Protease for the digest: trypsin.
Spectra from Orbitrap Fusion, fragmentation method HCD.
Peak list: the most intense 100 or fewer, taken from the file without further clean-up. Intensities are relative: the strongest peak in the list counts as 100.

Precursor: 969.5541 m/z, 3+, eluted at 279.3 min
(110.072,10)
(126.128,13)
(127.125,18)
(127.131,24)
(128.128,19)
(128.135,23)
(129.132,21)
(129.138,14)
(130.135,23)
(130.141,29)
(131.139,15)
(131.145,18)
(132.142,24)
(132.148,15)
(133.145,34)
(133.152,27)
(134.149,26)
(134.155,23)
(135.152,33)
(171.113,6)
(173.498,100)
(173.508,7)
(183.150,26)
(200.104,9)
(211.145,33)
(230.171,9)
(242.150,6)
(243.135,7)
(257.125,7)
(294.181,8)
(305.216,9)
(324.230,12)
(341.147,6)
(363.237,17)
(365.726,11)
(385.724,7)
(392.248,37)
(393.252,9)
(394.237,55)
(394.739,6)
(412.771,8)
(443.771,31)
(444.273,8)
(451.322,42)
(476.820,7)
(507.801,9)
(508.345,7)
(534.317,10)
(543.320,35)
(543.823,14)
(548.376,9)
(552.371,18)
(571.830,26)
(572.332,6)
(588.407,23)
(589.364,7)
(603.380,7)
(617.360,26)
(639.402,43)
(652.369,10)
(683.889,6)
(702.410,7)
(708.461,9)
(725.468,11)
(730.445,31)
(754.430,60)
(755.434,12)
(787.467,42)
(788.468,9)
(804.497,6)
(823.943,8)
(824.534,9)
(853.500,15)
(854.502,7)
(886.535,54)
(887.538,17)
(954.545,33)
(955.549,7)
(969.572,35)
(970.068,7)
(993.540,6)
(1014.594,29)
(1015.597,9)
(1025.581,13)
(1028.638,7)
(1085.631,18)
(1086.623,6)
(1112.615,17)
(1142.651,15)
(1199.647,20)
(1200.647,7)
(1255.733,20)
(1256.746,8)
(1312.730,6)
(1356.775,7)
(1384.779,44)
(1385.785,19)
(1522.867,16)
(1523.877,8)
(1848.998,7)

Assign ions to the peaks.
reporter ion at 126.128; reporter ion at 127.125; reporter ion at 127.131; reporter ion at 128.128; reporter ion at 128.135; reporter ion at 129.132; reporter ion at 129.138; reporter ion at 130.135; reporter ion at 130.141; reporter ion at 131.139; reporter ion at 131.145; reporter ion at 132.142; reporter ion at 132.148; reporter ion at 133.145; reporter ion at 133.152; reporter ion at 134.149; reporter ion at 134.155; reporter ion at 135.152; LG internal at 171.113; PI-CO internal at 183.150; QA internal at 200.104; PI internal at 211.145; QL internal at 242.150; LE internal at 243.135; QAG internal at 257.125; intact tag at 305.216; PIL internal at 324.230; b1 at 392.248; b1+i at 393.252; y1 at 451.322; y2 at 552.371; a3 at 589.364; b3 at 617.360; y3 at 639.402; b4 at 730.445; y4 at 754.430; y4+i at 755.434; b5 at 787.467; b5+i at 788.468; y5 at 853.500; y5+i at 854.502; b6 at 886.535; b6+i at 887.538; y6 at 954.545; y6+i at 955.549; b7 at 1014.594; b7+i at 1015.597; y7 at 1025.581; b8 at 1085.631; y8 at 1112.615; b9 at 1142.651; y9 at 1199.647; y9+i at 1200.647; b10 at 1255.733; b10+i at 1256.746; y10 at 1312.730; b11 at 1384.779; b11+i at 1385.785; y12 at 1522.867; y12+i at 1523.877

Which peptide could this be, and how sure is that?
1) (+304.21)-SPQLGVQAGLEPILSSATVDSTK(+304.21) (99%)

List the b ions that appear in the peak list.
b1, b3, b4, b5, b6, b7, b8, b9, b10 and b11.